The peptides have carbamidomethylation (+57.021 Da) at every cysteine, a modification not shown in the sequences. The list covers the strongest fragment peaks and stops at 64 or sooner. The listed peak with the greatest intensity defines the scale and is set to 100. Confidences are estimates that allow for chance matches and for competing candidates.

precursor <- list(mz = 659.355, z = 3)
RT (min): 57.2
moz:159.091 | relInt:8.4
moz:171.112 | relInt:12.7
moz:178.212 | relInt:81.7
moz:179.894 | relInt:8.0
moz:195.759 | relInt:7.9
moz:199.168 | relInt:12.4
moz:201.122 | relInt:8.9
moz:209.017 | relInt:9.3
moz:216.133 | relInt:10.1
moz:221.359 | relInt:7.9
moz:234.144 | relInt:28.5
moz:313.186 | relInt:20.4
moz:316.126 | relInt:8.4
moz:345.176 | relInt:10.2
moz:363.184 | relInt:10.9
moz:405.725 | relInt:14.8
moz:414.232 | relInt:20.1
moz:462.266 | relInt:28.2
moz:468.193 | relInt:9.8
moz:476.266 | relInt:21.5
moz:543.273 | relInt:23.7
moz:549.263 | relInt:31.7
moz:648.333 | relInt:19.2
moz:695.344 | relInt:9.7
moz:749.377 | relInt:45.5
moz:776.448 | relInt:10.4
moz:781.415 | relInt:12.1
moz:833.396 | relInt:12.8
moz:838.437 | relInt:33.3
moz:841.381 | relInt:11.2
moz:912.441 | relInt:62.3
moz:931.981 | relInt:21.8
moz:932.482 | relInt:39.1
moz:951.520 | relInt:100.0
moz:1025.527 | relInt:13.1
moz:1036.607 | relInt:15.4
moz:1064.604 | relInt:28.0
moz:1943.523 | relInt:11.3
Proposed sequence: IGEIRPDGLIYTVWESK
Estimated confidence: confident, 99%
Mods: none
Calculated mass: 1975.0415 Da
Explained intensity: 64%
Bonds covered: 11 of 16
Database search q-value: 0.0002
Protein: Extracellular ligand-binding receptor (MSMEI_2907, I7G843)
Observed mass: 1975.043 Da
Residues whose order the peaks leave open: E3-D7, S16-K17
Peak identities: y2 at 234.144; y3 at 363.184; y4 at 549.263; y5 at 648.333; y6 at 749.377; y7 at 912.441; y8 at 1025.527; y16^2+ at 931.981; b2 at 171.112; b7 at 781.415; b8 at 838.437; b9 at 951.520; b9^2+ at 476.266; b10 at 1064.604; y2-H2O at 216.133; y3-H2O at 345.176; a10 at 1036.607; int. TV at 201.122; int. WE at 316.126; imm W at 159.091; y16^2+ 13C at 932.482

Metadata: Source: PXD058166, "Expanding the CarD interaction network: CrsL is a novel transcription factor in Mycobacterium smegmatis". Sample species: Mycolicibacterium smegmatis. Sample conditions: material: cells; genotype: CarD-FLAG; treatment: anhydrotetracycline induction; dose: 1 ng/mL anhydrotetracycline; time: stationary phase (24 h); medium: Middlebrook 7H9 with 0.2% glycerol and 0.05% Tween 80; extract: anti-FLAG immunoprecipitation eluate. The digest was prepared with trypsin. Setup: Orbitrap Fusion Lumos, HCD.